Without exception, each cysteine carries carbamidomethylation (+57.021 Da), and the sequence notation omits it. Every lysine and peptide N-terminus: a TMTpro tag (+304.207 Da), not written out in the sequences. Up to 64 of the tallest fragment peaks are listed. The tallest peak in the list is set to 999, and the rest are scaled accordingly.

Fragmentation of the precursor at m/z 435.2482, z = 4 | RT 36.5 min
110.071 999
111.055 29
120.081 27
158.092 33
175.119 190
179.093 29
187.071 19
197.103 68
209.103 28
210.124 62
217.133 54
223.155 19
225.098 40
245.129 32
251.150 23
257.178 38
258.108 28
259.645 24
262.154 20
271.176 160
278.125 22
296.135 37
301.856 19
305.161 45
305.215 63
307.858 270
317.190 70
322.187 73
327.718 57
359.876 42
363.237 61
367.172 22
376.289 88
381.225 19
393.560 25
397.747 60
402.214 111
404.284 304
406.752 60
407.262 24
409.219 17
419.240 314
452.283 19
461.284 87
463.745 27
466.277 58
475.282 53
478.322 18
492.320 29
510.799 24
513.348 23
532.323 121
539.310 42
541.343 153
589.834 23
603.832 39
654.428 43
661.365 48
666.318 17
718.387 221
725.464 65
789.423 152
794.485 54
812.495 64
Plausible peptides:
1) VHLASHAGELPFR - 0.99
PTMs: only the fixed ones; Theoretical neutral mass: 1736.9647 Da; Explained intensity: 86%; Cleavages seen: 12 of 12; Protein: Zinc finger protein 668 (ZNF668, Q96K58); Location: 129-141; Neutral mass: 1736.964 Da; Order taken from the database: none
Identified fragments: {"110.071": "imm(H)", "120.081": "imm(F)", "158.092": "y1-NH3", "175.119": "y1", "187.071": "internal GE", "197.103": "internal SH-CO", "209.103": "internal HA", "210.124": "y3++", "217.133": "internal PF-CO", "223.155": "internal HL-CO", "225.098": "internal SH", "245.129": "internal PF", "251.150": "internal HL", "258.108": "internal AGE", "271.176": "b2++", "278.125": "internal ASH-H2O", "296.135": "internal ASH", "305.161": "y2-NH3", "305.215": "tag ion", "317.190": "b6+++", "322.187": "y2", "327.718": "b3++", "359.876": "b8+++", "363.237": "b4++", "367.172": "internal ASHA", "376.289": "a1", "397.747": "b5-H2O++", "402.214": "y3-NH3", "404.284": "b1", "406.752": "b5++", "409.219": "internal HLAS", "419.240": "y3", "463.745": "y8++", "466.277": "b6-H2O++", "475.282": "b6++", "510.799": "b7++", "513.348": "a2", "532.323": "y4", "539.310": "b8++", "541.343": "b2", "603.832": "b9++", "654.428": "b3", "661.365": "y5", "718.387": "y6", "725.464": "b4", "789.423": "y7", "794.485": "b5-H2O", "812.495": "b5"}

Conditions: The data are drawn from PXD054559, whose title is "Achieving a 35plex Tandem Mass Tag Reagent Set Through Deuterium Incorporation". The sample analysed here came from Homo sapiens. Conditions of this sample: material: cells. The protease here was trypsin. Method used for fragmentation: HCD.